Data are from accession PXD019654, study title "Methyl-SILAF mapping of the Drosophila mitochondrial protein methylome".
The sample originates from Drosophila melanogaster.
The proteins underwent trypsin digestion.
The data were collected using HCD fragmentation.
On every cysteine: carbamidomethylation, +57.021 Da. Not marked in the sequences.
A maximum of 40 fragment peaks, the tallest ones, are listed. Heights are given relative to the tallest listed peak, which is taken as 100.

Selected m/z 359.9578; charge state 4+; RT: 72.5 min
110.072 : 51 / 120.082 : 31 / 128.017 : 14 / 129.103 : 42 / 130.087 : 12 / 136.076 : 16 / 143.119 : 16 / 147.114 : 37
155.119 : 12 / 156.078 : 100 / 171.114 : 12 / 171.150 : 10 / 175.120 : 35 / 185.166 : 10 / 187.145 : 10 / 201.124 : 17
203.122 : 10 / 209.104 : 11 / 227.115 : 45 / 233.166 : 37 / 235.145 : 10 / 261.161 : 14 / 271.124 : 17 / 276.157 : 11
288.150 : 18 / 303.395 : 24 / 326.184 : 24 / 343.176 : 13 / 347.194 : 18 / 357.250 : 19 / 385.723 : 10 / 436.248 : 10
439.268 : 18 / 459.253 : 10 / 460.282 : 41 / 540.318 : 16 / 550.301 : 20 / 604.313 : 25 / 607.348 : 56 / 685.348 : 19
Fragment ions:
  156.078 y1 +H
  227.115 y2 +A
  326.184 y3 +V
  439.268 y4 +L
  540.318 y5 +T
  209.104 y2-H2O
  203.122 a2
  110.072 H immonium
Likeliest peptide: VMRPGKDITLVAH, 90%
Mods: none | Chemical formula: C63H109N19O17S | Error: +3.6 ppm | Share of listed intensity explained: 30% | Cleavages seen: 5 of 12 | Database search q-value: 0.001 | Protein match: Pyruvate dehydrogenase E1 component subunit beta, mitochondrial (Pdhb, Q7K5K3) | Organism: Drosophila melanogaster | Measured neutral mass: 1435.802 Da